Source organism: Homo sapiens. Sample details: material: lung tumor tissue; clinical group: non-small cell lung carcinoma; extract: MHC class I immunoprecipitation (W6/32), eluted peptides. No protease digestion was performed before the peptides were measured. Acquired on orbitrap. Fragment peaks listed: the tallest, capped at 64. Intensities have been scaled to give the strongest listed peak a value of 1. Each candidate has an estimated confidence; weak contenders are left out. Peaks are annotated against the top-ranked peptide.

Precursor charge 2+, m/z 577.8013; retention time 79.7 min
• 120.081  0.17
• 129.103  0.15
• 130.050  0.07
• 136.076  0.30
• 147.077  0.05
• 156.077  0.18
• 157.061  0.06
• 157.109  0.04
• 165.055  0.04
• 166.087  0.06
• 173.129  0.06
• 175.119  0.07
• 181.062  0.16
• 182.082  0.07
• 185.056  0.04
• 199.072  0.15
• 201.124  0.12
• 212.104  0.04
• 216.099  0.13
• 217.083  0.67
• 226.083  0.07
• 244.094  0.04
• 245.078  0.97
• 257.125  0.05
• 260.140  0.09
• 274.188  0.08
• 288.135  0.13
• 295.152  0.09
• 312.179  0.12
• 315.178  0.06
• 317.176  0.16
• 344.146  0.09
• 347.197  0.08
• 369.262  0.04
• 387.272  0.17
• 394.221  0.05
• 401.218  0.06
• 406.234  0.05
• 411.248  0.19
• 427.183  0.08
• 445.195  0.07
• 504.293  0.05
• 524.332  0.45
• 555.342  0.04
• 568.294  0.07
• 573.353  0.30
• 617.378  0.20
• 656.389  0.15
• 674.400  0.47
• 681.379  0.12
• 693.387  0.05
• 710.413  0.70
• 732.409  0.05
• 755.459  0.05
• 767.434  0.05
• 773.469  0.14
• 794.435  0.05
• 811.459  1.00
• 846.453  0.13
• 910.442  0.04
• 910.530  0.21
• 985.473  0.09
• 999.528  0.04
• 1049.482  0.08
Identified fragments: 156.08 y1; 312.18 y2; 411.25 y3; 524.33 y4; 710.41 y5; 811.46 y6; 406.23 y6(2+); 910.53 y7; 245.08 b2; 344.15 b3; 445.20 b4; 999.53 b8; 295.15 y2-17; 394.22 y3-17; 693.39 y5-17; 347.20 y5-17(2+); 794.44 y6-17; 427.18 b4-18; 217.08 a2; 173.13 int(VT-28); 201.12 int(VT); 260.14 int(TW-28); 288.14 int(TW); 369.26 int(LVR); 401.22 int(TWL); 555.34 int(WLVR)
Match: DEVTWLVRH - confident
Elemental formula: C52H79N15O15
Theoretical neutral mass: 1153.5880 Da
Error: +0.0 ppm
Explained intensity: 57%
Bonds covered: 7 of 8
Protein match: Nck-associated protein 1-like (NCKAP1L, P55160)
Protein positions: 378-386
Measured neutral mass: 1153.588 Da
Stretches of unproven order: D1-E2